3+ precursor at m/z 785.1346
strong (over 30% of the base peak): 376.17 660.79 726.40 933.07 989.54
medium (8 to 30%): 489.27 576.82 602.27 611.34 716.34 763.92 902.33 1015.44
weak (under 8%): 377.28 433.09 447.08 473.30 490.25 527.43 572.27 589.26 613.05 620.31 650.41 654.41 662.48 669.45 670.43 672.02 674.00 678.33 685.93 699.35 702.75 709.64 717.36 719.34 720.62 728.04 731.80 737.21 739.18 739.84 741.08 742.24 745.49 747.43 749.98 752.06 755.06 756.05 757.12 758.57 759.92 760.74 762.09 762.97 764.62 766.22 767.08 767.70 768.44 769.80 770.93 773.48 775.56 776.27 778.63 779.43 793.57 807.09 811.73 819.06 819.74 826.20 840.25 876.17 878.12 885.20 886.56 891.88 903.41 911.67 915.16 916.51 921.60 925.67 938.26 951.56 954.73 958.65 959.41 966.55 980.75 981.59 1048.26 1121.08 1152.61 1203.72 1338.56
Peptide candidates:
  (+229.16)-TPQLSPEAVSVLWNLLK(+229.16) (prob. 0.99)
Molecular formula: C104[13C]8H183N23[15N]2O29
Calculated mass: 2352.3823 Da
Precursor mass error: -0.1 ppm
Intensity explained: 56%
Bonds covered: 7 of 16
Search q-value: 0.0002
Protein's organism: Mus musculus
Order taken from the database: T1-V9, S10-V11
Peak annotations:
  376.17 y1
  377.28 y1 M+1
  489.27 y2
  490.25 y2 M+1
  576.82 b9^2+
  602.27 y3
  611.34 b10-18^2+
  660.79 b11-18^2+
  716.34 y4
  717.36 y4 M+1
  726.40 b12^2+
  902.33 y5
  903.41 y5 M+1
  933.07 b15^2+
  989.54 b16^2+
  1015.44 y6
  1152.61 b9
  1338.56 b11

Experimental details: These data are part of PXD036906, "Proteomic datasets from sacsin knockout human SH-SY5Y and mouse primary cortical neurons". Sample: Mus musculus. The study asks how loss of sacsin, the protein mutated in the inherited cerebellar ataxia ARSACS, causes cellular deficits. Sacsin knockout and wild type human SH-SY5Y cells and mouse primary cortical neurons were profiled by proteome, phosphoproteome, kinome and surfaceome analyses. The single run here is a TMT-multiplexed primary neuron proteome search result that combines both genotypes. Proteolysis: trypsin. Precursor fragmentation: CID. Expect fragment mass errors of up to 0.5 m/z.